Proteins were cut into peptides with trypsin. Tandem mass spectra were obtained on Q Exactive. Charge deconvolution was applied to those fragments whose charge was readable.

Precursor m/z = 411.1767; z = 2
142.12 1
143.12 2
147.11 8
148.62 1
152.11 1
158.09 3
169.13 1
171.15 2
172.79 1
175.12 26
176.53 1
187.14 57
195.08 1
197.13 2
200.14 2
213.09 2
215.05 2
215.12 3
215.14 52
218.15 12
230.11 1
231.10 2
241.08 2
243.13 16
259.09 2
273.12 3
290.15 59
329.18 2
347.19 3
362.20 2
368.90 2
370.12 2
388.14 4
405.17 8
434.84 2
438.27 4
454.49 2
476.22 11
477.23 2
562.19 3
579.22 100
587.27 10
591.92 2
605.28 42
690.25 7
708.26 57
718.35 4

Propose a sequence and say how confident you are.
LECADDR
Confidence: high

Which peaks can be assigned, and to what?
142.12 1 ?
143.12 2 ?
147.11 8 ?
148.62 1 ?
152.11 1 ?
158.09 3 y1-NH3
169.13 1 ?
171.15 2 ?
172.79 1 ?
175.12 26 y1
176.53 1 ?
187.14 57 ?
195.08 1 ?
197.13 2 ?
200.14 2 ?
213.09 2 ?
215.05 2 ?
215.12 3 ?
215.14 52 a2
218.15 12 ?
230.11 1 ?
231.10 2 ?
241.08 2 ?
243.13 16 b2
259.09 2 ?
273.12 3 y2-NH3
290.15 59 y2
329.18 2 ?
347.19 3 ?
362.20 2 ?
368.90 2 ?
370.12 2 ?
388.14 4 y3-NH3
405.17 8 y3
434.84 2 ?
438.27 4 ?
454.49 2 ?
476.22 11 ?
477.23 2 ?
562.19 3 y5-NH3
579.22 100 y5
587.27 10 ?
591.92 2 ?
605.28 42 ?
690.25 7 y6-H2O
708.26 57 y6
718.35 4 ?

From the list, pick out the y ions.
y1, y2, y3, y5 and y6.

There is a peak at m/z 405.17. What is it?
The ion y3 gives the peak at m/z 405.17; it corresponds to the last 3 residues (DDR), charge 1+.